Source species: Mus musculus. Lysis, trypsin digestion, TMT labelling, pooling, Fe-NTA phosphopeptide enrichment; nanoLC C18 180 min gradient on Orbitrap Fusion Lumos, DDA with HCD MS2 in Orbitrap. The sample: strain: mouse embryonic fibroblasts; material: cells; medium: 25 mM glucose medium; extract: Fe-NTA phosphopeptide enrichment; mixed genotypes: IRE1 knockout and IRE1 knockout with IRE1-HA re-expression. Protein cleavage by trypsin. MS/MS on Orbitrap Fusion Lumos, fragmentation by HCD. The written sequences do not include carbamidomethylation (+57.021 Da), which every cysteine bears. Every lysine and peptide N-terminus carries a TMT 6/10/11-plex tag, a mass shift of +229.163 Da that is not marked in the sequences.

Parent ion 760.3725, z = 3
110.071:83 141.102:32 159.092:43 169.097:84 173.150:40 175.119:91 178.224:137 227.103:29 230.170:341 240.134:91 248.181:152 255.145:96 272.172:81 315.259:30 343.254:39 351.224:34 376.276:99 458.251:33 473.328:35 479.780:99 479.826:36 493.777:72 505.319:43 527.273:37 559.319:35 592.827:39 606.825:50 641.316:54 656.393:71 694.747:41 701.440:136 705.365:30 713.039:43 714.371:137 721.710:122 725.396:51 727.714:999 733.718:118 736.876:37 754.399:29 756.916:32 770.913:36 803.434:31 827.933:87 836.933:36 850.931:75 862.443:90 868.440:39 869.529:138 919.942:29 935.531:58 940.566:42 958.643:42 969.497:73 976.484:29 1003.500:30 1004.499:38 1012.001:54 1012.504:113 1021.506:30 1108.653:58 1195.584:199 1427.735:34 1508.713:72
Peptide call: LSSRPSEPETNLNS(ph)WPR
Confidence: firm
Mods: phosphorylation on S14 | Precursor error: +0.5 ppm | Intensity explained: 55% | Backbone bonds with an ion: 9 of 16 | From protein: Phosphatase and actin regulator 4 (Phactr4, Q501J7) | Residues whose order the peaks leave open: S2-E7, P8-E9, T10-N11
Marked peaks:
159.092	immonium W
175.119	y1
227.103	EP internal
230.170	tag ion
255.145	y2-17
272.172	y2
315.259	a1
343.254	b1
458.251	y3
493.777	b7^2+
527.273	y4-98
606.825	b9^2+
641.316	y5-98
656.393	b4-17
705.365	b11-18^2+
714.371	b11^2+
727.714	precursor-98^3+
754.399	y6-98
770.913	b12^2+
827.933	b13^2+
862.443	b14-98^2+
868.440	y7-98
919.942	y16-98^2+
969.497	y8-98
1195.584	y10-98
1427.735	b11
1508.713	y13-98